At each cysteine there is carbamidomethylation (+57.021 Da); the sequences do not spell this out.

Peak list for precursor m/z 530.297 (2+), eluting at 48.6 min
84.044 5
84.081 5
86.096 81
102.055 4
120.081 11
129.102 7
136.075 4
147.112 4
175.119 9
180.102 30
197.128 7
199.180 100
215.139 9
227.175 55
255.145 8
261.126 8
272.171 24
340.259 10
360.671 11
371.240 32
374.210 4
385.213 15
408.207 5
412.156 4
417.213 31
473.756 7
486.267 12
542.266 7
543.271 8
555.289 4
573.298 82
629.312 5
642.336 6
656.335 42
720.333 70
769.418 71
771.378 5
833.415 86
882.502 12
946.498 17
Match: ILLM(+15.99)SDVPR
Probability: 99%
Could also be: none close
Modifications: oxidation on M4 | Molecular formula: C46H82N12O14S | Calculated monoisotopic mass: 1058.5794 Da | Share of listed intensity explained: 88% | Source protein: RCK N-terminal domain-containing protein (KIW84_063574, A0A9D4W978) | Location: 328-336 | Organism: Pisum sativum
Peaks accounted for:
  175.119 y1 +R
  272.171 y2 +P
  371.240 y3 +V
  486.267 y4 +D
  573.298 y5 +S
  720.333 y6 +M(+15.99)
  360.671 y6++
  833.415 y7 +L
  417.213 y7++
  946.498 y8 +L
  473.756 y8++
  227.175 b2 +IL
  340.259 b3 +L
  255.145 y2-NH3
  555.289 y5-H2O
  656.335 y6-CH4SO
  769.418 y7-CH4SO
  385.213 y7-CH4SO++
  408.207 y7-H2O++
  882.502 y8-CH4SO
  199.180 a2
  197.128 VP internal
  261.126 LM(+15.99) internal
  374.210 LLM(+15.99) internal
  86.096 imm(L/I)

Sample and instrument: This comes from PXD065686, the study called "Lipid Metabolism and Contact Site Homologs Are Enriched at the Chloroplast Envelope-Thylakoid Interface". The sample derives from Lathyrus oleraceus. Sample conditions: material: chloroplast membrane fraction; extract: sucrose gradient membrane fraction, in-gel tryptic digest. The sample was digested using trypsin. Which instrument? Orbitrap Eclipse.